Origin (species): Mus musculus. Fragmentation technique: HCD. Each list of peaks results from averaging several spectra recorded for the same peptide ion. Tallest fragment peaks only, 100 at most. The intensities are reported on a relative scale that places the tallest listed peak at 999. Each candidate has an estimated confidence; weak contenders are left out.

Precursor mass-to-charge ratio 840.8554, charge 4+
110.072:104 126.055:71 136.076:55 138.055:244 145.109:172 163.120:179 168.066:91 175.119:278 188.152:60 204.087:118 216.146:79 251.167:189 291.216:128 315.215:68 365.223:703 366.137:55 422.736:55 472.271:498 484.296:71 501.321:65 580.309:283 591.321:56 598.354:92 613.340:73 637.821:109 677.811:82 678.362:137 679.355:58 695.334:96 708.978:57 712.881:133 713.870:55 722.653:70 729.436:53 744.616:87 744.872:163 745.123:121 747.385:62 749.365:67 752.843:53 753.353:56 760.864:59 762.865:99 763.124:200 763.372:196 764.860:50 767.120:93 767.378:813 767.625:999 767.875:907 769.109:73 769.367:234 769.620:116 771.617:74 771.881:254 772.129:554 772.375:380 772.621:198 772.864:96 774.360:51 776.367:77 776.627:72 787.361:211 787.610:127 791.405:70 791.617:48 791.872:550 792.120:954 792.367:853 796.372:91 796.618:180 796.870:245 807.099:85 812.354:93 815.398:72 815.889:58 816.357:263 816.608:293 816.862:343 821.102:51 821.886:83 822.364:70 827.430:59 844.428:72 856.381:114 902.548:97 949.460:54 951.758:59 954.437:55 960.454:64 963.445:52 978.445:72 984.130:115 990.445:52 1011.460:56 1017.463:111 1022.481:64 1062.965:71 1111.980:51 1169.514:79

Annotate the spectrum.
175.119: y1
501.321: y4
251.167: y4^2
729.436: y6
365.223: y6^2
422.736: y7^2
472.271: y8^2
580.309: y10^2
637.821: y11^2
695.334: y12^2
752.843: y13^2
216.146: b1
315.215: b2
598.354: b7^2
678.362: b8^2
484.296: y4-NH3
613.340: y5-NH3
827.430: y7-NH3
787.361: y14-H3PO4^2
712.881: b9-H3PO4^2
753.353: b9-NH3^2
796.372: b10-H3PO4^2
188.152: a1
816.357: prec-H3PO4^4
110.072: imm. H
145.109: whole tag
816.608: prec-H3PO4^4 iso1
816.862: prec-H3PO4^4 iso2

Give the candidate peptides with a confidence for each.
(+144.10)-AVWK(+144.10)EHRC(+57.02)S(+79.97)S(+79.97)S(+79.97)DDDTDVDVEGLRR
Probability correct: 99%

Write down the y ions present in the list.
y1, y4, y6, y7, y8, y10, y11, y12 and y13.

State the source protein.
Pre-B-cell leukemia transcription factor-interacting protein 1 (Pbxip1, Q3TVI8), residues 134 to 157.

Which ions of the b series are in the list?
b1, b2, b7 and b8.

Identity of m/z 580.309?
m/z 580.309 represents y10^2, namely the last 10 residues (TDVDVEGLRR), charge 2+.